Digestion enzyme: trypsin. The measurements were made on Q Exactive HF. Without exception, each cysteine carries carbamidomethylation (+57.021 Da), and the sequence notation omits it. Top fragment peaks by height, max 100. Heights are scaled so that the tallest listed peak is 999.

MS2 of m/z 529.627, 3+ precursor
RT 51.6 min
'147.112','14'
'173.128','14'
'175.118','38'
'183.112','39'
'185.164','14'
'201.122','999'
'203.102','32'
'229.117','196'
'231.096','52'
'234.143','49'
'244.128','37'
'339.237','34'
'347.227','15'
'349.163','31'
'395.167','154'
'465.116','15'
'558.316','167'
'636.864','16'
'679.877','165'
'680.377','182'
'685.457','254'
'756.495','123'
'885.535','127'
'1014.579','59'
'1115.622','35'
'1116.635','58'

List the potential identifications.
DLSGVTEEAPLKLSK
Confidence: very strong, 99%

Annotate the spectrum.
201.122 is a2, 685.457 is y6, 229.117 is b2, 680.377 is y13++ isotope, 558.316 is y10++, 679.877 is y13++, 885.535 is y8, 756.495 is y7, 1014.579 is y9, 231.096 is TE internal, 234.143 is y2, 244.128 is SGV internal, 1115.622 is y10, 339.237 is PLK internal, 203.102 is TE-CO internal, 347.227 is y3, 147.112 is y1

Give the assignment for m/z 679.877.
It is y13++ at m/z 679.877: the last 13 residues (SGVTEEAPLKLSK), charge 2+.